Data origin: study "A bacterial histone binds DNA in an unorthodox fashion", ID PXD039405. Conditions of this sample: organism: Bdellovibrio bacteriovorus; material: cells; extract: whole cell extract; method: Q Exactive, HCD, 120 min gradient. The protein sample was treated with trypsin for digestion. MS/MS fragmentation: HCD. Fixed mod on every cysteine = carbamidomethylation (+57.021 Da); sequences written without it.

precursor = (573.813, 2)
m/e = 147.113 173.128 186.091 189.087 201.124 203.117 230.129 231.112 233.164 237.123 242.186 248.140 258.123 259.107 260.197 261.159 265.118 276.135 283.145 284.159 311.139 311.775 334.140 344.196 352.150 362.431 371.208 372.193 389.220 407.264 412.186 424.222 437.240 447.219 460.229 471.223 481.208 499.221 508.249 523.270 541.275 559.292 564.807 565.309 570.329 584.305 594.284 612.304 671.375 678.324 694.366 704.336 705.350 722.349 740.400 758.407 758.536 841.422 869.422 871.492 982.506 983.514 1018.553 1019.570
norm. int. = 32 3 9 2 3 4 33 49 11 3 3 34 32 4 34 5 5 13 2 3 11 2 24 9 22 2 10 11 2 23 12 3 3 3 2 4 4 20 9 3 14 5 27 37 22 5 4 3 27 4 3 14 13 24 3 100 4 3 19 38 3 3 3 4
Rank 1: QFISTYFLK
Confidence: high
Modified residues: none | Chemical formula: C57H83N11O14 | Bonds covered: 8 of 8 | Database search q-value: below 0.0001 | Protein match: Uncharacterized protein (Bd0147, Q6MRE0)
Explained peaks: {"y(6)+": 758.407, "y(7)+": 871.492, "p-H2O++ M+1": 565.309, "y(2)+": 260.197, "a(2)+": 248.140, "y(1)+": 147.113, "b(2)-H2O+": 258.123, "p-H2O++": 564.807, "y(5)+": 671.375, "internal STY-H2O": 334.140, "b(6)-H2O+": 722.349, "y(3)+": 407.264, "internal STY": 352.150, "y(4)+": 570.329, "internal STYF": 499.221, "b(7)-H2O+": 869.422, "b(2)+": 276.135, "internal TYF": 412.186, "b(3)-NH3+": 372.193, "internal YF": 311.139, "internal FI-CO": 233.164, "b(3)-H2O+": 371.208, "internal FI": 261.159, "internal TY": 265.118, "b(5)-H2O+": 559.292, "b(2)-NH3+": 259.107, "b(8)-H2O+ M+1": 983.514, "internal YFL": 424.222, "y(8)+": 1018.553, "internal TY-CO": 237.123, "internal IS": 201.124, "b(8)-H2O+": 982.506, "y(2)-H2O+": 242.186, "y(6)-H2O+": 740.400, "internal IS-CO": 173.128, "internal YF-CO": 283.145, "internal ST": 189.087, "b(3)+": 389.220}